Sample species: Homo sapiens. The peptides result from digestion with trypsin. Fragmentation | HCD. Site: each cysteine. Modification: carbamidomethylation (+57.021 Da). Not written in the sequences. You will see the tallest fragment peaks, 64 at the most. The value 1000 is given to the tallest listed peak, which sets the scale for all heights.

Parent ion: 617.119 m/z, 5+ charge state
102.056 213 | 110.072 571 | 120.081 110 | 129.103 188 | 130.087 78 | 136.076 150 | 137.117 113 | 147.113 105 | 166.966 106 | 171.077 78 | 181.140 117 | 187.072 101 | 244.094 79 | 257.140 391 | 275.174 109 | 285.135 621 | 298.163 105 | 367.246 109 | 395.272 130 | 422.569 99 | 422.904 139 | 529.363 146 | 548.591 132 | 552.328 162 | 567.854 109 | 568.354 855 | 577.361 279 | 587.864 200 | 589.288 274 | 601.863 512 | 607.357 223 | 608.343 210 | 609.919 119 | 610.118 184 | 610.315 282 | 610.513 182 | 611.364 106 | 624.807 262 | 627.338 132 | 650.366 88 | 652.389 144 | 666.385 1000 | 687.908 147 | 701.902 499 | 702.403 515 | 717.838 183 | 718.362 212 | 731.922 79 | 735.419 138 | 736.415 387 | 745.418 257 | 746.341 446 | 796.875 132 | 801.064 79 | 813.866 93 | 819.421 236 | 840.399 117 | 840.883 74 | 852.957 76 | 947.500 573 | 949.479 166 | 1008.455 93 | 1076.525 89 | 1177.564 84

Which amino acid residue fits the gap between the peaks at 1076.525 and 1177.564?
The residue matching the gap of 101.039 is threonine (T), residue mass 101.048.

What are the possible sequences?
RPLPFAPRPAVEASTGGEATQETGKEEAGK, 99%

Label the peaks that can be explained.
- 102.056: immonium E
- 120.081: immonium F
- 129.103: y1-H2O
- 130.087: y1-NH3
- 147.113: y1
- 244.094: internal GGE
- 275.174: y3
- 367.246: b3
- 552.328: b10++
- 589.288: y11++
- 601.863: b11++
- 611.364: b5
- 624.807: y12++
- 650.366: internal PRPAVE
- 666.385: b12++
- 701.902: b13++
- 702.403: b13++ M+1
- 717.838: y14++
- 736.415: b14-H2O++
- 745.418: b14++
- 746.341: y15++
- 796.875: y16++
- 819.421: y8
- 840.399: y17++
- 852.957: b17++
- 1076.525: y10
- 1177.564: y11

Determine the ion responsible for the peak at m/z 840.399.
m/z 840.399 corresponds to y17++, i.e. the last 17 residues (STGGEATQETGKEEAGK), charge 2+.

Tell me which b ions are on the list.
b3, b5, b10, b11, b12, b13, b14 and b17.